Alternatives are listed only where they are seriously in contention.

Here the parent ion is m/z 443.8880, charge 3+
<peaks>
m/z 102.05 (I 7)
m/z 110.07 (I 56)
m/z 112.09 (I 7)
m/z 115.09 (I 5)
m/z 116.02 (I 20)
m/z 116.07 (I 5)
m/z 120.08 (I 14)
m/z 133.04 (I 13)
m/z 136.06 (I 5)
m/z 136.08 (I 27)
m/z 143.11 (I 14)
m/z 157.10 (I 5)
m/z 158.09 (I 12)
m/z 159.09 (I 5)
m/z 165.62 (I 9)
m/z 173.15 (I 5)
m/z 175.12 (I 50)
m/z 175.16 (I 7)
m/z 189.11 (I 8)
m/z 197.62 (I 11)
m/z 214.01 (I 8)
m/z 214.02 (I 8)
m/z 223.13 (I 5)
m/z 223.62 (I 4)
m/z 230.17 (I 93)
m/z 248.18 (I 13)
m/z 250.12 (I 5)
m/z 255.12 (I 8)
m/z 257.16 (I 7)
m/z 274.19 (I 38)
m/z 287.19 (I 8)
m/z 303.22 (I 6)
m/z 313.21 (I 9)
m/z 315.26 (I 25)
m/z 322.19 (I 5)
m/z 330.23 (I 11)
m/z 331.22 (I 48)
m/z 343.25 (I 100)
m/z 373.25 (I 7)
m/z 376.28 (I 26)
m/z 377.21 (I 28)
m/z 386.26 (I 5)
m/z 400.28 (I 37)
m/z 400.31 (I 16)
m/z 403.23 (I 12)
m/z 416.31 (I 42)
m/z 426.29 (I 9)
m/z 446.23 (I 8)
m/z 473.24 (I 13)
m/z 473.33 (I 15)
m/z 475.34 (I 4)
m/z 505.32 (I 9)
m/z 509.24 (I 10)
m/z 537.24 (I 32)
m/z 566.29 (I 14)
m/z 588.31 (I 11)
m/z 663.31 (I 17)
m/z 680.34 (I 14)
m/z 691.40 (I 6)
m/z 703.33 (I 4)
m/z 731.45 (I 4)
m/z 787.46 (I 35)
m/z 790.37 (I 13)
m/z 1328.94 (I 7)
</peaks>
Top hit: [TMT6plex]-M[Oxidation]C[Carbamidomethyl]LNYEVR
Estimated confidence: 0.99
Mods: a TMT 6/10/11-plex tag on the N-terminus, oxidation on M1 and carbamidomethylation on C2
Precursor mass error: +0.1 ppm
Bond coverage: 7 of 7
Measured neutral mass: 1328.642 Da
Stretches of unproven order: none
Assignments: E immonium (102.05); R-NH3 immonium (112.09); C(cam) immonium (133.04); Y immonium (136.08); y1-NH3+ (158.09); y1+ (175.12); tag ion (230.17); y2-NH3+ (257.16); y2+ (274.19); b1+ (377.21); y3+ (403.23); b2-CH4SO+ (473.24); a2+ (509.24); b2+ (537.24); y4+ (566.29); y5-NH3+ (663.31); y5+ (680.34)

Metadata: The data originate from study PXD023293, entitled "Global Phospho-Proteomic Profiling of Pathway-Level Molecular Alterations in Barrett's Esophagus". This sample is of Homo sapiens origin. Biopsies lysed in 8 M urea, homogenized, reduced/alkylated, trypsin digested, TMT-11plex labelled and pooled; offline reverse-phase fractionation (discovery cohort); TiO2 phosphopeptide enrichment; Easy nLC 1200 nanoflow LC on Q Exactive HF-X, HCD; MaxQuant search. Conditions of this sample: material: esophageal biopsy; multiplexed: Barrett's esophagus, paired adjacent normal and non-Barrett's control biopsies. Digestion: trypsin. The instrument used was Q Exactive HF-X. The software merged each recognised isotope cluster into one peak at charge 1.